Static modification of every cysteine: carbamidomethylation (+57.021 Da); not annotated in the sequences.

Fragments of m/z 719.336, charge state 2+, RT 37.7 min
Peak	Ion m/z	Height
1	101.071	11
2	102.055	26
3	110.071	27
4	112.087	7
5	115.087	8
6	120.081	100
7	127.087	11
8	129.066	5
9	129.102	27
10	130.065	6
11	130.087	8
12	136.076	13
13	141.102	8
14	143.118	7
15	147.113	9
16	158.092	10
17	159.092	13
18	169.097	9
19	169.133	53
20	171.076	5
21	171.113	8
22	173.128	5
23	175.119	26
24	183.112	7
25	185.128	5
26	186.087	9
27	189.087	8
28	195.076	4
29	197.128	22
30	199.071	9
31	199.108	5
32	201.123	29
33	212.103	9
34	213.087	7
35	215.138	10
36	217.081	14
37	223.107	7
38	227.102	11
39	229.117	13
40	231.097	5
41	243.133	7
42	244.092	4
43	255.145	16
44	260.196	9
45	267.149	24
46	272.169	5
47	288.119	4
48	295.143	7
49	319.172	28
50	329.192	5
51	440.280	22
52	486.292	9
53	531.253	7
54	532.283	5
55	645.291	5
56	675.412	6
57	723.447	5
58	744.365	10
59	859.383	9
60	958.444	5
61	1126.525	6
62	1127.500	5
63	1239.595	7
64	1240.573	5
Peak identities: [(175.12, "y1 +R"), (319.17, "y3 +GS"), (531.25, "y5 +PD"), (645.29, "y6 +N"), (744.37, "y7 +V"), (859.38, "y8 +D"), (958.44, "y9 +V"), (295.14, "b2 +FF"), (158.09, "y1-NH3"), (1126.53, "y11-NH3"), (267.15, "a2"), (101.07, "imm Q"), (112.09, "imm R-NH3"), (120.08, "imm F")]
Top hit: FFGQVDVNPDGSR
Estimated confidence: strong, 90%
Could also be: none in contention
Matched intensity: 32%; Cleavages seen: 8 of 12; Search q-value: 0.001

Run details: The protease used was trypsin. Tandem mass spectra were obtained by HCD.